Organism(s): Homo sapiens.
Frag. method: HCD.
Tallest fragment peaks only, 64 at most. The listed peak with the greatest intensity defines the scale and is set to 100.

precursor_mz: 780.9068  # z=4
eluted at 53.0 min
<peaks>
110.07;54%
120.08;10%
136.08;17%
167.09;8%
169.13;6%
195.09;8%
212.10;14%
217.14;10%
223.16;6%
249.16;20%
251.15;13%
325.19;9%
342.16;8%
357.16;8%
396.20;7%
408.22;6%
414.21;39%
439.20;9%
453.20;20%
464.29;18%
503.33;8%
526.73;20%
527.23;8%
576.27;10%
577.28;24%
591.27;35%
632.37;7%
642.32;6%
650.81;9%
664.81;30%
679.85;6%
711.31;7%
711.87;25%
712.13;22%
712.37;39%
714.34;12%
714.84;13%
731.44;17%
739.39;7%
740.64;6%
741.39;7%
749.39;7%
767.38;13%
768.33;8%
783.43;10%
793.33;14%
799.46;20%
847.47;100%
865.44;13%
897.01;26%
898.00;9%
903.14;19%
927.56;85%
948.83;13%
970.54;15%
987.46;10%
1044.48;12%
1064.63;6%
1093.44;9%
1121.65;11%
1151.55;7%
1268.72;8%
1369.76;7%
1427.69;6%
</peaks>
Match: YLHLDVMDGHFVPNITFGHPVVESLRK
Confidence in the match: near certain
Modified residues: none | Mass error: -1.1 ppm | Share of listed intensity explained: 67% | Bond coverage: 18 of 26 | Neutral mass: 3119.598 Da
Matched peaks:
  503.33 y4
  632.37 y5
  731.44 y6
  927.56 y8
  464.29 y8^2+
  1064.63 y9
  1121.65 y10
  1268.72 y11
  1369.76 y12
  847.47 y15^2+
  897.01 y16^2+
  970.54 y17^2+
  865.44 y23^3+
  903.14 y24^3+
  948.83 y25^3+
  711.87 y25^4+
  414.21 b3
  642.32 b5
  741.39 b6
  987.46 b8
  1044.48 b9
  591.27 b10^2+
  664.81 b11^2+
  1427.69 b12
  396.20 b3-H2O
  249.16 a2
  167.09 int. GH-CO
  195.09 int. GH
  212.10 int. PN
  223.16 int. LH-CO
  251.15 int. LH
  325.19 int. PNI
  342.16 int. GHF
  110.07 imm. H
  120.08 imm. F
  136.08 imm. Y